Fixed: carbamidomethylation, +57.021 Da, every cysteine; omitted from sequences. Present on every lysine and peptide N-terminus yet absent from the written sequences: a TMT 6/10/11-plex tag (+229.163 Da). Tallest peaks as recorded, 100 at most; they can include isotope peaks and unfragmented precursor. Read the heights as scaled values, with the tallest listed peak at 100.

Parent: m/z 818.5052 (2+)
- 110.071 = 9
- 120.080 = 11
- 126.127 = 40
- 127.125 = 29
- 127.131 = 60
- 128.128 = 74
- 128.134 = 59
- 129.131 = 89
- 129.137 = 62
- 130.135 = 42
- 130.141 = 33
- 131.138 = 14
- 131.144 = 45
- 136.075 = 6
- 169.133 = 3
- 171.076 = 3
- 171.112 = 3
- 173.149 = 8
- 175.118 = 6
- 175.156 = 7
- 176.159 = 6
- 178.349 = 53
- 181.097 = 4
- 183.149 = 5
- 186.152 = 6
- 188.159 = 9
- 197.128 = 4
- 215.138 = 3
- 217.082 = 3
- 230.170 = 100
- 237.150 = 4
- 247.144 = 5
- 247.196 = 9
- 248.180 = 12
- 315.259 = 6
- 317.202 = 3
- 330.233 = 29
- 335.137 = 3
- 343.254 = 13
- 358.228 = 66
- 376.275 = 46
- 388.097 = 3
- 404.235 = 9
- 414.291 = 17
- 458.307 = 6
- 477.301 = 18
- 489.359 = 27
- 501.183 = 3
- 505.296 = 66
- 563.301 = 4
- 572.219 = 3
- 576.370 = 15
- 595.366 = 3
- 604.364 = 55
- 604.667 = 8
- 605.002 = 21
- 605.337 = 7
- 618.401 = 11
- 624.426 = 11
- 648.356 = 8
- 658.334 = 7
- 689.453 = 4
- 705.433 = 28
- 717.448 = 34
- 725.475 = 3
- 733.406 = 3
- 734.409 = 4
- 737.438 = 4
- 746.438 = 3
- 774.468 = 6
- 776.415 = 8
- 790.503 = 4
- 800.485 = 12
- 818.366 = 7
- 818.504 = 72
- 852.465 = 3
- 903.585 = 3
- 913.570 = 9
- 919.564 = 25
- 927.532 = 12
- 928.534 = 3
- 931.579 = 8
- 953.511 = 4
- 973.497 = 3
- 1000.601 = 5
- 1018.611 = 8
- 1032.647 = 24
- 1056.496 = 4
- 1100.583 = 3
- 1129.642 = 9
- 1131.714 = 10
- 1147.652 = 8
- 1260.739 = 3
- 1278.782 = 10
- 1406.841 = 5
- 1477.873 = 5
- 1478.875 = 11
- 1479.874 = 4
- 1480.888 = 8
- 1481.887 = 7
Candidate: QFVLTLSELK
Conf.: firm, 99%
Also possible: -
Chemical formula: C71[13C]8H132N14[15N]2O20
Calculated mass: 1635.0013 Da
Explained intensity: 76%
Backbone bonds with an ion: 8 of 9
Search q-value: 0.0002
Identified fragments: y1 376.275; y2 489.359; y3 618.401; y4 705.433; y6 919.564; y7 1032.647; y8 1131.714; y9 1278.782; b1 358.228; b2 505.296; b3 604.364; b4 717.448; b6 931.579; b7 1018.611; b8 1147.652; b9 1260.739; b5-18 800.485; b6-18 913.570; b7-18 1000.601; b8-18 1129.642; a1 330.233; a2 477.301; a3 576.370; a4 689.453; a6 903.585; prec^2 818.504; internal-LT-18 197.128; internal-LT 215.138; internal-SE 217.082; internal-FV 247.144; imm F 120.080; cleaved tag 230.170; reporter 126.127; reporter 127.125; reporter 127.131; reporter 128.128; reporter 128.134; reporter 129.131; reporter 129.137; reporter 130.135; reporter 130.141; reporter 131.138; reporter 131.144

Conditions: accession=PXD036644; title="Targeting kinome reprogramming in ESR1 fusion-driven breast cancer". Species in the dataset: Homo sapiens and Mus musculus. The study profiles proteome, phosphoproteome and enriched kinome of estrogen receptor-positive breast cancer patient-derived xenograft tumors, including ESR1 fusion-driven models, to find kinase reprogramming that could be targeted. Tumors were compared in multiplexed TMT experiments with deep fractionation and by targeted kinobead assays. Digestion was done with trypsin. Instrument and fragmentation method: LTQ Orbitrap, HCD.